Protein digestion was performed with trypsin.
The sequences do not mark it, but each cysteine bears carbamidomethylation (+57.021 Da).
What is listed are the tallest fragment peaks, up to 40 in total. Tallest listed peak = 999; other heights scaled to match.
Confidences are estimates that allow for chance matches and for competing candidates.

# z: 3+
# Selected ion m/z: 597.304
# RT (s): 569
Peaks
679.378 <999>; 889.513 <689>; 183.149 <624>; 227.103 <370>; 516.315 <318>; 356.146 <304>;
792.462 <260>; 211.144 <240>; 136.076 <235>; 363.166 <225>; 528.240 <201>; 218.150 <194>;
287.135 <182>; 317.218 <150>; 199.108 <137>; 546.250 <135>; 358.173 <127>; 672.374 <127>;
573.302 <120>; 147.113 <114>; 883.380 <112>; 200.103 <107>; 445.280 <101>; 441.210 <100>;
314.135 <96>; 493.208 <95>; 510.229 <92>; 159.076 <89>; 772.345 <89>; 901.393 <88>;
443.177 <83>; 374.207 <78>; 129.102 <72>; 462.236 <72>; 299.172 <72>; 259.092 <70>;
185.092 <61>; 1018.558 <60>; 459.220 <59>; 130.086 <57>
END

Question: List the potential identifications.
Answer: TGQATSPEEPIYAQVAK
Est. probability: 0.98
Runners-up: none

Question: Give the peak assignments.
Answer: 129.102 y1-H2O | 130.086 y1-NH3 | 136.076 imm. Y | 147.113 y1 | 159.076 b2 | 183.149 int(PI-CO) | 185.092 int(SP) | 199.108 int(PE-CO) | 200.103 int(QA) | 211.144 int(PI) | 218.150 y2 | 227.103 int(PE) | 259.092 int(EE) | 287.135 b3 | 299.172 int(AQV) | 314.135 int(SPE) | 317.218 y3 | 356.146 int(PEE) | 358.173 b4 | 363.166 int(YAQ) | 374.207 int(PIY) | 441.210 b5-H2O | 443.177 int(SPEE) | 445.280 y4 | 459.220 b5 | 462.236 int(YAQV) | 516.315 y5 | 528.240 b6-H2O | 546.250 b6 | 573.302 int(PIYAQ) | 672.374 int(PIYAQV) | 679.378 y6 | 772.345 b8 | 792.462 y7 | 883.380 b9-H2O | 889.513 y8 | 901.393 b9 | 1018.558 y9